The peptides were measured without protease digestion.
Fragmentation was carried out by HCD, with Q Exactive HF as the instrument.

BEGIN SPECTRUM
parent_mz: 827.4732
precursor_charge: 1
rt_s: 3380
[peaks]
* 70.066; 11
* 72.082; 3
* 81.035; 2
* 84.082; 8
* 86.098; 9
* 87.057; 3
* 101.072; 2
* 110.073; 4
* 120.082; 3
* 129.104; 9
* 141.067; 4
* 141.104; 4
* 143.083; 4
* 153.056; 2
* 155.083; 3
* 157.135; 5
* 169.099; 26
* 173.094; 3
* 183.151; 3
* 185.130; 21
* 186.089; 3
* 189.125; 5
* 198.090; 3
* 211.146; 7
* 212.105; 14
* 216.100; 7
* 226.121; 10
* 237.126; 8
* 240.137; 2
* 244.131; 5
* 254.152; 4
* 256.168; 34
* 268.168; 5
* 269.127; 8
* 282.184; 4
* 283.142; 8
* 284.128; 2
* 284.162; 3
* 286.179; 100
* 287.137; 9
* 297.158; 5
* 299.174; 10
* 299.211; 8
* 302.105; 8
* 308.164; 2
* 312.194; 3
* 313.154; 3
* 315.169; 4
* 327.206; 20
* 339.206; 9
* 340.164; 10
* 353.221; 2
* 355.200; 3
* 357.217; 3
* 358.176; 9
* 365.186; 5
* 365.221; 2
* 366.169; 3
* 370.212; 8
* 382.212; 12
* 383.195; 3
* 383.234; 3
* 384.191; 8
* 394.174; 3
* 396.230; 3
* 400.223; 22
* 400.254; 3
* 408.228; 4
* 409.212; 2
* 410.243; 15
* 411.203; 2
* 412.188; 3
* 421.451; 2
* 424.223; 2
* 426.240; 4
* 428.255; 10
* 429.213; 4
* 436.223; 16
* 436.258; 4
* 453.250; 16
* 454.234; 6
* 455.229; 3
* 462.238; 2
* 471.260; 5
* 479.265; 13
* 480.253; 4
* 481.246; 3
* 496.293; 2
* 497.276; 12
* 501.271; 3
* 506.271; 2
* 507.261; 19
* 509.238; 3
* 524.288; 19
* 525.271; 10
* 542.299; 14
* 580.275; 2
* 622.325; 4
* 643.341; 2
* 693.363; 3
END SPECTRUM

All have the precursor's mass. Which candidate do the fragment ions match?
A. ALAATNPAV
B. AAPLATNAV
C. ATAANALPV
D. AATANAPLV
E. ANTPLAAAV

Option A.

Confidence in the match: secure
Peak identities: 70.066 = imm(P); 72.082 = imm(V); 86.098 = imm(L/I); 87.057 = imm(N); 141.104 = PA-CO internal; 143.083 = AA internal; 155.083 = AT-H2O internal; 157.135 = a2; 169.099 = PA internal; 173.094 = AT internal; 185.130 = b2; 189.125 = y2; 198.090 = TN-H2O internal; 212.105 = NP internal; 216.100 = TN internal; 226.121 = AAT-H2O internal; 244.131 = AAT internal; 256.168 = b3; 268.168 = y3-H2O; 269.127 = ATN-H2O internal; 283.142 = NPA internal; 286.179 = y3; 287.137 = ATN internal; 299.211 = a4; 313.154 = TNP internal; 327.206 = b4; 357.217 = LAAT internal; 358.176 = AATN internal; 382.212 = y4-H2O; 383.195 = y4-NH3; 384.191 = ATNP internal; 400.223 = y4; 400.254 = a5; 410.243 = b5-H2O; 428.255 = b5; 501.271 = y5; 524.288 = b6-H2O; 525.271 = b6-NH3; 542.299 = b6; 622.325 = b7-NH3; 643.341 = y7; 693.363 = b8-NH3